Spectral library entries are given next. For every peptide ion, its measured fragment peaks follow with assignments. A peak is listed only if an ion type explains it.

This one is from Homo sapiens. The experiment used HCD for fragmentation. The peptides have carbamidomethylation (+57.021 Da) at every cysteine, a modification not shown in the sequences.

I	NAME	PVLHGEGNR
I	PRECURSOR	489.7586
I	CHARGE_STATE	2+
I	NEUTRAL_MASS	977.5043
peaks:
532.247; 100 y5
669.306; 87 y6
335.157; 78 y6++
169.134; 73 a2
782.391; 71 y7
197.129; 57 b2
391.699; 20 y7++
346.183; 18 y3
175.119; 18 y1
251.150; 17 internal LH
881.459; 17 y8
110.071; 15 imm. H
310.212; 10 b3
475.226; 9 y4
223.155; 8 internal LH-CO
441.233; 8 y8++
652.280; 7 y6-NH3
515.221; 6 y5-NH3
419.276; 6 a4
765.368; 5 y7-NH3
350.218; 4 internal VLH
447.274; 3 b4
195.088; 3 internal HG
329.157; 3 y3-NH3
326.152; 3 y6-H2O++
324.130; 2 internal HGE
308.172; 2 internal LHG
Estimated confidence: 0.99

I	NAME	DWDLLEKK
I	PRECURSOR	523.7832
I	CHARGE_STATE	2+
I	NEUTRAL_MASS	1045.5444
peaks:
745.449; 100 y6
274.120; 100 a2
417.143; 37 b3
302.115; 36 b2
275.209; 34 y2
630.422; 33 y5
517.338; 24 y4
129.103; 23 y1-H2O
284.104; 23 b2-H2O
240.136; 17 internal EK-H2O
466.269; 16 y7++
404.253; 14 y3
147.114; 12 y1
386.242; 11 y3-H2O
342.204; 9 internal DLL
471.250; 9 internal DLLE
229.119; 9 internal DL
159.093; 9 imm. W
457.755; 8 y7-NH3++
530.228; 7 b4
727.439; 7 y6-H2O
257.199; 6 y2-H2O
258.146; 6 internal EK
130.087; 6 y1-NH3
243.135; 6 internal LE
515.273; 5 precursor-NH3++
201.125; 4 internal DL-CO
371.231; 3 internal LEK
399.132; 3 b3-H2O
227.177; 3 internal LL
514.777; 3 precursor-H2O++
643.314; 3 b5
356.220; 2 internal LLE
199.182; 2 internal LL-CO
612.410; 2 y5-H2O
931.529; 2 y7
258.182; 2 y2-NH3
772.350; 2 b6
502.233; 2 a4
499.326; 1 y4-H2O
Estimated confidence: 0.99